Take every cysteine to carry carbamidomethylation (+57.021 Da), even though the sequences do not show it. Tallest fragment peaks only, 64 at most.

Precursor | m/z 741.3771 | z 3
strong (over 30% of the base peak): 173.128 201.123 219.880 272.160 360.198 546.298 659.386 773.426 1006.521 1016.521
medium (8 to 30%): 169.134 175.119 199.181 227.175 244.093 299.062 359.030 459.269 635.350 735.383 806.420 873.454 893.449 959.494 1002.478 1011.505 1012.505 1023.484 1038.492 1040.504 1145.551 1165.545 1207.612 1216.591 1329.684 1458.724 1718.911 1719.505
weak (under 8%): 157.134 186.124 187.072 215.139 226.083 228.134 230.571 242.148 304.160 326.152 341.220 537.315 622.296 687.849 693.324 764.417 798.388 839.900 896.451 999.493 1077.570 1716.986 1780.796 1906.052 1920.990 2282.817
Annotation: 175.12 [y1 +R]; 360.20 [y3 +GQ]; 459.27 [y4 +V]; 546.30 [y5 +S]; 659.39 [y6 +L]; 773.43 [y7 +N]; 959.49 [y9 +GE]; 1016.52 [y10 +G]; 1145.55 [y11 +E]; 1216.59 [y12 +A]; 1329.68 [y13 +I]; 1458.72 [y14 +E]; 798.39 [y15^2 +H]; 1011.51 [y20^2]; 201.12 [b2 +SL]; 272.16 [b3 +A]; 764.42 [b8]; 893.45 [b9 +E]; 1006.52 [b10 +I]; 1077.57 [b11 +A]; 999.49 [y10-17]; 173.13 [a2]; 735.38 [precursor-18^3]; 187.07 [internal EG]; 226.08 [internal EN-18]; 228.13 [internal LN]; 242.15 [internal AGL]; 244.09 [internal EN]
Peptide call: SLAAGLNHEIAEGGENLSVGQR
Probability correct: 99%
Monoisotopic mass: 2221.1087 Da | Error: +0.3 ppm | Bond coverage: 15 of 21 | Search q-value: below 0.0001 | Source protein: ABC-type glutathione-S-conjugate transporter (MRP, Q7KTC0) | Residues: 1431-1452 | Organism: Drosophila melanogaster | Observed mass: 2221.109 Da | Order not fixed by the main ion series: S1-L2, A4-N7, G14-E15, G20-Q21

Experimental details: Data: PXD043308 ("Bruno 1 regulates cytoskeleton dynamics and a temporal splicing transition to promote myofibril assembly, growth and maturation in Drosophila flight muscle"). Biological source: Drosophila melanogaster. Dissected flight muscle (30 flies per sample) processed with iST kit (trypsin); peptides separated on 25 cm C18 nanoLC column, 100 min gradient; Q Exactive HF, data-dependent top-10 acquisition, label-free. Recorded for this sample: material: flight muscle. The digestion used trypsin. Which instrument and fragmentation? Q Exactive HF and HCD.